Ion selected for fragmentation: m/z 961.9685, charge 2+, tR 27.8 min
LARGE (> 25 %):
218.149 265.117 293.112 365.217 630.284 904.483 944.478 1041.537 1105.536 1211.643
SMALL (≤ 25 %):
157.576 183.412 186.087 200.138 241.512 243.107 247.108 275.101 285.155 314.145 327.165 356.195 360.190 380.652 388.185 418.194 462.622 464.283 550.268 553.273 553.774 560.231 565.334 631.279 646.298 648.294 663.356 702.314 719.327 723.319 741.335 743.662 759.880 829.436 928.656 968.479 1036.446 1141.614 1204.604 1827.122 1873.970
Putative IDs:
#1 EYIGNAAVHGQM[Oxidation]ATVFAK (prob. 0.99)
Formula: C85H131N23O26S
Mass error: -6.9 ppm
Share of listed intensity explained: 67%
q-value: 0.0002
Organism: Flavobacterium johnsoniae
Neutral mass: 1921.922 Da
Order taken from the database: E1-Y2, I3-A6, G10-A13, A17-K18
Annotation: 218.15 y2, 365.22 y3, 464.28 y4, 565.33 y5, 968.48 y9, 1105.54 y10, 553.27 y10^2, 1204.60 y11, 293.11 b2, 648.29 b6, 719.33 b7, 200.14 y2-H2O, 904.48 y9-CH4SO, 1041.54 y10-CH4SO, 1211.64 y12-CH4SO, 275.10 b2-H2O, 388.19 b3-H2O, 560.23 b5-NH3, 630.28 b6-H2O, 265.12 a2, 186.09 internal NA, 243.11 internal GNA, 285.16 internal IGN, 314.15 internal GNAA, 553.77 y10^2 iso1

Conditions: The sample material stems from Flavobacterium johnsoniae UW101. The sample: strain: UW101; material: soluble fraction; extract: SDS-PAGE gel bands, trypsin digest. Peptides were generated by digestion with trypsin. Mass spectrometer used: Orbitrap Fusion Lumos.